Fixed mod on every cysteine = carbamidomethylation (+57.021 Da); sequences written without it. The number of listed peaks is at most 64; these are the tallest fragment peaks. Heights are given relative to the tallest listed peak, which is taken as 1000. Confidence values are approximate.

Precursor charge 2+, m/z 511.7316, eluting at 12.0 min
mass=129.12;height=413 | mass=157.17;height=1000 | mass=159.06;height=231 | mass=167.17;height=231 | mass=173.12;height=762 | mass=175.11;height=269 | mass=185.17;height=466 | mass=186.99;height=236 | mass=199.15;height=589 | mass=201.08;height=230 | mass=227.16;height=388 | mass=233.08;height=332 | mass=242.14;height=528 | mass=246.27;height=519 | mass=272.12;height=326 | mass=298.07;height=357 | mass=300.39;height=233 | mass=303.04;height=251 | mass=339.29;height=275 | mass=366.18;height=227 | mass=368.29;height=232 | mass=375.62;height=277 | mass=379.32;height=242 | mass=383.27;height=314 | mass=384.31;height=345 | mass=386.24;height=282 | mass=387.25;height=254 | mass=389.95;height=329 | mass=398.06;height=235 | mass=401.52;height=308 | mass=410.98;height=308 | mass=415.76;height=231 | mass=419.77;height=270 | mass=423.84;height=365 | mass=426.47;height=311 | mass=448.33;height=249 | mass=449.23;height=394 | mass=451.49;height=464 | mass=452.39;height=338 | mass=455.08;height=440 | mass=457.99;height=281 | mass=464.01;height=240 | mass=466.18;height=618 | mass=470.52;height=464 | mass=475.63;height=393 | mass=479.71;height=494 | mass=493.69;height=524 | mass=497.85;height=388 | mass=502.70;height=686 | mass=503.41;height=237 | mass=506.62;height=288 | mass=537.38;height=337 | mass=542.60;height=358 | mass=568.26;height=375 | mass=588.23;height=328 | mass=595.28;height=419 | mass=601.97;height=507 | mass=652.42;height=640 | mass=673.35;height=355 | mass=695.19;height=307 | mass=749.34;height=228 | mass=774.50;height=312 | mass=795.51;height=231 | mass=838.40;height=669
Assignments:
y1: 175.11
y3: 379.32
y4: 466.18
y5: 595.28
y6: 652.42
y8: 838.40
y8^2: 419.77
b2: 185.17
b3: 242.14
b2-H2O: 167.17
a2 or y1-H2O: 157.17
p-H2O^2: 502.70
Likeliest peptide: LAGEGESGM(+15.99)R (99%)
Elemental formula: C39H67N13O17S
Calculated mass: 1021.4499 Da
Precursor mass error: -1.2 ppm
Matched intensity: 25%
Cleavages seen: 7 of 9
Protein: Chaperone protein DnaJ (dnaJ, A9W6R8)
Taxon: Methylorubrum extorquens
Observed mass: 1021.449 Da
Stretches of unproven order: L1-A2, G8-M9

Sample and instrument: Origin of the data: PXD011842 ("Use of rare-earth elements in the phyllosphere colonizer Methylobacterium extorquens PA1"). Source species: Methylorubrum extorquens PA1. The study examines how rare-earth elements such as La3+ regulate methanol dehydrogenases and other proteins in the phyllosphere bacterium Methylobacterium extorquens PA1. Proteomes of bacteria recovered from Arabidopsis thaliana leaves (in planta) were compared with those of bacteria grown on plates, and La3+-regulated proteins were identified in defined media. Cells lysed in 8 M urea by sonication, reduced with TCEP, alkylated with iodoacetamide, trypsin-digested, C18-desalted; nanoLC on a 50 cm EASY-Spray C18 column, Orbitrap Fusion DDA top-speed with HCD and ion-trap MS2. The sample: strain: PA1; material: bacterial cells. Cleaved with trypsin. Instrument: Orbitrap Fusion (fragmentation by HCD). Low-resolution MS/MS; allow 0.5 m/z on fragment masses.